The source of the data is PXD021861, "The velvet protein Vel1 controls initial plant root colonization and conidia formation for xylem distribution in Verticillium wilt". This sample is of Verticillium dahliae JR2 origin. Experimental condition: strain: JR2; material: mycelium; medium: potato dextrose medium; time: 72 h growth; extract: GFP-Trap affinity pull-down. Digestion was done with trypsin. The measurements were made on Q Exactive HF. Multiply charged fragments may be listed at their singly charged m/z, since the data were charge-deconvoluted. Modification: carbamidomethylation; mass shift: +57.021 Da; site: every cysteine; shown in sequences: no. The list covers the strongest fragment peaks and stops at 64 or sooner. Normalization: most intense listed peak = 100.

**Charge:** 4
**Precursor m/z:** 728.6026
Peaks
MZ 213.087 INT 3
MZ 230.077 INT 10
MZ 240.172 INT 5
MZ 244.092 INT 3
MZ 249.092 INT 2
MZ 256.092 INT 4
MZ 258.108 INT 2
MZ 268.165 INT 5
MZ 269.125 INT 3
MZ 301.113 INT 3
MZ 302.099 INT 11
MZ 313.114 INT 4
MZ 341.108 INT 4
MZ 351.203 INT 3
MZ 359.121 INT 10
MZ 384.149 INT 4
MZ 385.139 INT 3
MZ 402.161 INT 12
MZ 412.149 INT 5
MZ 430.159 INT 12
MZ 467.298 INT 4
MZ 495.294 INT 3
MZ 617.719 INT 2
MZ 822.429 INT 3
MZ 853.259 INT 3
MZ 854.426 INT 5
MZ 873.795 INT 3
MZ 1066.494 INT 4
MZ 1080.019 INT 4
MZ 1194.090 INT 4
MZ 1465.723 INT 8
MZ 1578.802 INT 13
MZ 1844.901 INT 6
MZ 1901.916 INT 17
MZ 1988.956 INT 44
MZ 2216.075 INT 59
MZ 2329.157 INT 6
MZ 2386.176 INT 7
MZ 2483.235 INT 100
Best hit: AGNGEPGIGGLSGHELGSVRPAQGEFFDR
Chance of being right: 0.90
Modifications: none
Chemical formula: C125H191N39O42
Calculated mass: 2910.4009 Da
Matched intensity: 72%
Protein: Ribosomal protein YMR-31 (BJF96_g3105, A0A2J8D8V9)
Protein positions: 80-108
Protein's organism: Verticillium dahliae
Precursor neutral mass: 2910.381 Da
Residues the ladder does not order: A1-E5, G10-L11, G17-R20, P21-R29
Peak assignments: int(PGI) (268.165), int(NGE) (301.113), b5-17 (412.149), int(PGIGGL) (495.294), y15^2 (854.426), y9 (1066.494), y20^2 (1080.019), y13 (1465.723), y14 (1578.802), y16 (1844.901), y17 (1901.916), y18 (1988.956), y21 (2216.075), y22 (2329.157), y23 (2386.176), y24 (2483.235)